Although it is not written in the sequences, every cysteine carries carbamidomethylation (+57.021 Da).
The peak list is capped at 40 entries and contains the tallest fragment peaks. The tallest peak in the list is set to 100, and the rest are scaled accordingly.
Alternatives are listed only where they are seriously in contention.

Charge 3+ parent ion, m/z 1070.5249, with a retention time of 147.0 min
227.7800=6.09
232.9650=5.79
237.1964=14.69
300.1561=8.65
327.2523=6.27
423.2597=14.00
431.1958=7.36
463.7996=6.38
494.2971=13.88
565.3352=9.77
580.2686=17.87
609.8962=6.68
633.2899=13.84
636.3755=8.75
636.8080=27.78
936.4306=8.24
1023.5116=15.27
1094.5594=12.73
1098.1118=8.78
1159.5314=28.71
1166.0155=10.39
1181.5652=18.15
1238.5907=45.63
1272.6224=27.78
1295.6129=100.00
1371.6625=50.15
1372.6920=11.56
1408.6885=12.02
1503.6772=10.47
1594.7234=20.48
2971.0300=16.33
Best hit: LFQEDPQTEAIVMIGEIGGSAEEEAAAYIK
Confidence: highly likely, 90%
Modifications: none; Explained intensity: 66%; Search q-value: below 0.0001; Measured neutral mass: 3208.553 Da; Order not fixed by the main ion series: L1-D5, P6-A10, M13-E16, S20-A21, Y28-K30
Assigned peaks: 1295.61 is y13, 1371.66 is b12, 1238.59 is y12, 1159.53 is b10, 1272.62 is b11, 1181.57 is y11, 1023.51 is y9, 423.26 is y3, 494.30 is y4, 633.29 is b5, 1408.69 is y14, 565.34 is y5, 636.38 is y6, 300.16 is int IGE, 431.20 is int MIGE

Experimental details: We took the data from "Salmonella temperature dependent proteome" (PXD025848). The sample was sourced from Salmonella enterica subsp. enterica serovar Typhimurium str. 14028S. Sample details: strain: 14028s (NCTC 12023); genotype: wild type; material: whole cell lysate; treatment: growth temperature 20 °C; medium: LB medium. The peptides result from digestion with trypsin. Instrument: Q Exactive.